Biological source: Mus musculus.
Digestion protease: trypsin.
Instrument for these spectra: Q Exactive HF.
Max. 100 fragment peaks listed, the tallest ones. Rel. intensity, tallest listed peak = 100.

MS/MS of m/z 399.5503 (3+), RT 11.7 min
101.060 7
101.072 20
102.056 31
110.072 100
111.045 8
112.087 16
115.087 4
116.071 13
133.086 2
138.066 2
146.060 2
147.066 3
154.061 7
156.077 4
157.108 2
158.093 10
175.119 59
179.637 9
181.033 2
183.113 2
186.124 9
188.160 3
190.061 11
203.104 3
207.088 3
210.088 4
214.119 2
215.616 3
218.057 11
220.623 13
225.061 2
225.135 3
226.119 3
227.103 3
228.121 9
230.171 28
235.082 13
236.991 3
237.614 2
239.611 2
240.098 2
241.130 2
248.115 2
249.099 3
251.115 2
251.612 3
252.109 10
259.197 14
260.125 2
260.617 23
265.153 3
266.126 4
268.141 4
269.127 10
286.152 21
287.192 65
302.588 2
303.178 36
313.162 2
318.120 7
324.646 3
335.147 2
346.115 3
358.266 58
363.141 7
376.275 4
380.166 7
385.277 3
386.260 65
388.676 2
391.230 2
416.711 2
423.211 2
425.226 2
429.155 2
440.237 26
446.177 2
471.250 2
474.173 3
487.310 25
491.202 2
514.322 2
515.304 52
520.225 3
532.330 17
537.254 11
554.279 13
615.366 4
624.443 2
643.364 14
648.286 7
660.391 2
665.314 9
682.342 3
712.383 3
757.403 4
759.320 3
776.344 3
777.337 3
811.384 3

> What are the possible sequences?
(+229.16)-GVEQNHQR
Assignment confidence: almost certain, 99%

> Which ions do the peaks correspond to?
* 101.072 = imm Q
* 102.056 = imm E
* 110.072 = imm H
* 112.087 = imm R-NH3
* 157.108 = y1-H2O+
* 158.093 = y1-NH3+
* 175.119 = y1+
* 220.623 = y3++
* 230.171 = whole tag
* 252.109 = internal NH
* 259.197 = a1+
* 266.126 = internal HQ
* 269.127 = y4-NH3++
* 286.152 = y2-NH3+
* 287.192 = b1+
* 303.178 = y2+
* 358.266 = a2+
* 380.166 = internal QNH
* 386.260 = b2+
* 423.211 = y3-NH3+
* 440.237 = y3+
* 487.310 = a3+
* 515.304 = b3+
* 537.254 = y4-NH3+
* 554.279 = y4+
* 615.366 = a4+
* 643.364 = b4+
* 665.314 = y5-NH3+
* 682.342 = y5+
* 757.403 = b5+
* 811.384 = y6+

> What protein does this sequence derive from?
Protein sel-1 homolog 1 (Sel1l, Q9Z2G6), residues 385 to 392.

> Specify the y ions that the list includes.
y1, y2, y3, y4, y5 and y6.

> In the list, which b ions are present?
b1, b2, b3, b4 and b5.